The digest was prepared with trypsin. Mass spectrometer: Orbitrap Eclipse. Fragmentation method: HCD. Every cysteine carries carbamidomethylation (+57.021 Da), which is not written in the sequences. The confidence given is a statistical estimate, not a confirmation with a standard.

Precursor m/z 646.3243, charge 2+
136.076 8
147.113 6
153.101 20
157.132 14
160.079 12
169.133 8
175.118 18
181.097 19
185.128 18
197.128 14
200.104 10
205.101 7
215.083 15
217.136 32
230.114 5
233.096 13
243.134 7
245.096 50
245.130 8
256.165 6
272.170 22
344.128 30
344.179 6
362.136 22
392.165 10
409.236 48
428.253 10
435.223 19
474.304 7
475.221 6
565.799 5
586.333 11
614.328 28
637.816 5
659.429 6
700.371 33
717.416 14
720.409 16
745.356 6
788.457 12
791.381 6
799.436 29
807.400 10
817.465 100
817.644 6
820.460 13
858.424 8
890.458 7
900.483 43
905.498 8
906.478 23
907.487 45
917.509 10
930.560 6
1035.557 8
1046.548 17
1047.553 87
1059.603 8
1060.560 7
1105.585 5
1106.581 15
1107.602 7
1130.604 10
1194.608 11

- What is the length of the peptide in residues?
  11 amino acid residues.

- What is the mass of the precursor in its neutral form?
  Evaluating 2 × (m/z − 1.00728) gives 1290.634 Da.

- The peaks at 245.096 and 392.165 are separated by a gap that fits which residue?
  Observed 147.069, residue mass 147.068, matched to phenylalanine (F).

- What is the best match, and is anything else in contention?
  PM[Oxidation]FTVNTNVPR
Certainty: secure, 99%

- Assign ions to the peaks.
  175.118 y1; 181.097 b2-CH4SO; 245.096 b2; 272.170 y2; 392.165 b3; 586.333 y5; 614.328 p-CH4SO++; 637.816 p-NH3++; 700.371 y6; 799.436 y7; 900.483 y8; 1047.553 y9; 1194.608 y10